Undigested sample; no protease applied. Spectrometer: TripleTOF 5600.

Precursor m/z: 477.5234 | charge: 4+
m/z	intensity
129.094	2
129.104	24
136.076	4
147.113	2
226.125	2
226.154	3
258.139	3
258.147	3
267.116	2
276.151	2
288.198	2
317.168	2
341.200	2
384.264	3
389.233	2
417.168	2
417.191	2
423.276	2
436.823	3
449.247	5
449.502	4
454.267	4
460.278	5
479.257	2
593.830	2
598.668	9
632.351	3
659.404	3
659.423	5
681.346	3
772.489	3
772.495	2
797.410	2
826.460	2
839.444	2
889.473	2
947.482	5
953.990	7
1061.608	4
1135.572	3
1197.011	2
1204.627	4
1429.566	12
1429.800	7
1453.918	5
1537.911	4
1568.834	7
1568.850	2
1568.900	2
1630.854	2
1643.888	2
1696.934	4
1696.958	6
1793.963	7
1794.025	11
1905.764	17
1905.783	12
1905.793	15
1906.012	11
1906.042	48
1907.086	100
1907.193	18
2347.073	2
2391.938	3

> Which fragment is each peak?
y1 = 147.113 | y2 = 276.151 | y4 = 460.278 | y6 = 659.404 | y7 = 772.495 | y10 = 1061.608 | y14 = 1568.834 | y15 = 1696.934 | y16 = 1793.963 | y16+++ = 598.668 | b4 = 454.267 | b10 = 1135.572 | y1-H2O = 129.104 | y2-H2O = 258.147 | b13-H2O = 1429.800 | b16-CH4SO = 1696.958 | Y immonium = 136.076

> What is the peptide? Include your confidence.
IPKDYKTM(+15.99)AALAKAIEK, 0.99